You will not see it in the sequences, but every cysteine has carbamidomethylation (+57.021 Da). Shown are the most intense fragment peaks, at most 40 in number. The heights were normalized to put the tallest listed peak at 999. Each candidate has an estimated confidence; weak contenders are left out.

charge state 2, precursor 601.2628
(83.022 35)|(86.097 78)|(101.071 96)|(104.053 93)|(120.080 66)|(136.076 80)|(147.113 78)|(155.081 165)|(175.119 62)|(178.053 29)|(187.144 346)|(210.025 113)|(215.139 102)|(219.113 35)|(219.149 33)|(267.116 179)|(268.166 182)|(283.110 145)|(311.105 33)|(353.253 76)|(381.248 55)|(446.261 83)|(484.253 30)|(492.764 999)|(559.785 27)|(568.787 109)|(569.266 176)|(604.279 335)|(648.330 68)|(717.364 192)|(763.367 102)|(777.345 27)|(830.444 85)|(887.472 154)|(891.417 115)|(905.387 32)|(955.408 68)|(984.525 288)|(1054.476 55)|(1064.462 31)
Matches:
1. M[Oxidation]YQDW[Oxidation]GLEK: 75%
Identified fragments: 569.27 prec-CH4SO++; 283.11 a2; 891.42 y7; 763.37 y6; 101.07 imm(Q); 104.05 imm(M); 446.26 y4; 136.08 imm(Y); 86.10 imm(L/I); 147.11 y1; 648.33 y5; 1054.48 y8; 311.11 b2

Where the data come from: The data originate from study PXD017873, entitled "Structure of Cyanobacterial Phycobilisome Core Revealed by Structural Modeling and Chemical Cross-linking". The sample was sourced from Synechocystis sp. PCC 6803 substr. GT-S. The study aims to model the structure of the cyanobacterial phycobilisome core and its coupling to the photosystems. Isolated phycobilisome core preparations were cross-linked with an isotope-coded cross-linker, and the cross-links were identified by mass spectrometry. The cross-link restraints were combined with homology modeling. Recorded for this sample: treatment: BS3 chemical cross-linking. Enzyme used for proteolysis: trypsin. Spectra from Q Exactive HF.